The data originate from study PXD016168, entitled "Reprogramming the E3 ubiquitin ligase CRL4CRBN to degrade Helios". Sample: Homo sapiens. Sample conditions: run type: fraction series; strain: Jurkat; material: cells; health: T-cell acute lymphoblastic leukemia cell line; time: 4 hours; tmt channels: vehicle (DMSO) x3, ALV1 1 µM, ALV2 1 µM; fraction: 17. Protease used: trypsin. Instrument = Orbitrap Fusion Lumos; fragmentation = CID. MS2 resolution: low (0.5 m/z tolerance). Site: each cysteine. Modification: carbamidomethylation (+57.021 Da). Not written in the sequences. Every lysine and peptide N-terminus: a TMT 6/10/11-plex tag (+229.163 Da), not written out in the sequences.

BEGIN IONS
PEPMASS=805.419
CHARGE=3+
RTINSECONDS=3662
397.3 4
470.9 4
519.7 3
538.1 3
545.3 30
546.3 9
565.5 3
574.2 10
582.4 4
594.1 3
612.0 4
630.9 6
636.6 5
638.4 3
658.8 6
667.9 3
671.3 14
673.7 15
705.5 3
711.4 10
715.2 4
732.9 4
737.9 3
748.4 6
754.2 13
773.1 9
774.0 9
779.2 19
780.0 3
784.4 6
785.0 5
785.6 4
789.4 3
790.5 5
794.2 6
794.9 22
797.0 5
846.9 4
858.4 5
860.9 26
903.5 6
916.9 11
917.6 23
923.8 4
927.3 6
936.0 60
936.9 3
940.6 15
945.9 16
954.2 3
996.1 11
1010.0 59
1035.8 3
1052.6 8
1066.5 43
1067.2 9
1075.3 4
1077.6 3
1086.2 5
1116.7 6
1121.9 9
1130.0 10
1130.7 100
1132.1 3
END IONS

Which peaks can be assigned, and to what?
y3 +IQH at 397.3, y5 +GQ at 582.4, y7 +YL at 858.4, y16^2 at 936.0, b3 +DAE at 545.3, b12^2 at 779.2, b13^2 +Y at 860.9, b13^3 at 574.2, b14^2 +L at 916.9, b15^2 +G at 945.9, b16^2 +Q at 1010.0, b16^3 at 673.7, b17^2 +I at 1066.5, b18^2 +Q at 1130.0, b3+i at 546.3

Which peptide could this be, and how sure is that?
DAEPRPPHGELQYLGQIQH (high)

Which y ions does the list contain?
y3, y5, y7 and y16.

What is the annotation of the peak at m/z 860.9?
The peak at m/z 860.9 comes from b13^2, that is, the first 13 residues (DAEPRPPHGELQY), charge 2+.